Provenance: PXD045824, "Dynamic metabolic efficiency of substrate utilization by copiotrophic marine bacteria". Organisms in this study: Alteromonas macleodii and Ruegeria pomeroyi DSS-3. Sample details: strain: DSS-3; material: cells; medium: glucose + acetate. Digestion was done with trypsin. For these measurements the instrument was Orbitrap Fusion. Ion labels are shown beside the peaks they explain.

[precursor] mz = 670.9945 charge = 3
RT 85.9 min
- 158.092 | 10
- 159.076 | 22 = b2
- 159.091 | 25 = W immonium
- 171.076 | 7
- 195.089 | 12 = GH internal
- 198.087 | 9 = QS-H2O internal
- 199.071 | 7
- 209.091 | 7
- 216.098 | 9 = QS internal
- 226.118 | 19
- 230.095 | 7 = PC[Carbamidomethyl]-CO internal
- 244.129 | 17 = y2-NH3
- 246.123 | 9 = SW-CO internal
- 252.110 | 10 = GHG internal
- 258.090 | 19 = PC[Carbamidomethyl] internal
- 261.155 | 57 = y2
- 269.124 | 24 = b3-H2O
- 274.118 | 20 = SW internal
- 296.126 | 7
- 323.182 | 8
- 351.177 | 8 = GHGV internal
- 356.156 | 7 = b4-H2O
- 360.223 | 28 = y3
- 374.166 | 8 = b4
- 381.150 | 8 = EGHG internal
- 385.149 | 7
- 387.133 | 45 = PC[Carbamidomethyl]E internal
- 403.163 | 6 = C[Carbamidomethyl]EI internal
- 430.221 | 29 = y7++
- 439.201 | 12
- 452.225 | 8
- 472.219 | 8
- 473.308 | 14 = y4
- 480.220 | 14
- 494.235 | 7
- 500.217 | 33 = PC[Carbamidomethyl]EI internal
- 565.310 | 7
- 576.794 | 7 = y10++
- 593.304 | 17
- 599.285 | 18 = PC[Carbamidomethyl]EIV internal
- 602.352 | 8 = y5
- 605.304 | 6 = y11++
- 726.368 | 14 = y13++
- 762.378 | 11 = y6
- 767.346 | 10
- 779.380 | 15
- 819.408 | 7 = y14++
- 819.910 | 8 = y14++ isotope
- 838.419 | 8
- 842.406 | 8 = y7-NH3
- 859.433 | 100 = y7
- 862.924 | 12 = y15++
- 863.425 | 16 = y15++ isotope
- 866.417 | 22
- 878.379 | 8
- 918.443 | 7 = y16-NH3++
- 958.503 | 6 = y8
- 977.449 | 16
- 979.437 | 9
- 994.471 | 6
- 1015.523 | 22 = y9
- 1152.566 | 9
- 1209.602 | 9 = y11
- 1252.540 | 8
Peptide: GTQSWLEGHGVPC[Carbamidomethyl]EIVNK
How sure: 0.99
Modified residues: carbamidomethylation on C13
Chemical formula: C87H135N25O28S
Precursor error: -0.6 ppm
Matched intensity: 73%
Backbone bonds with an ion: 14 of 17
Order not shown by the fragments: G1-T2, L6-E7, N17-K18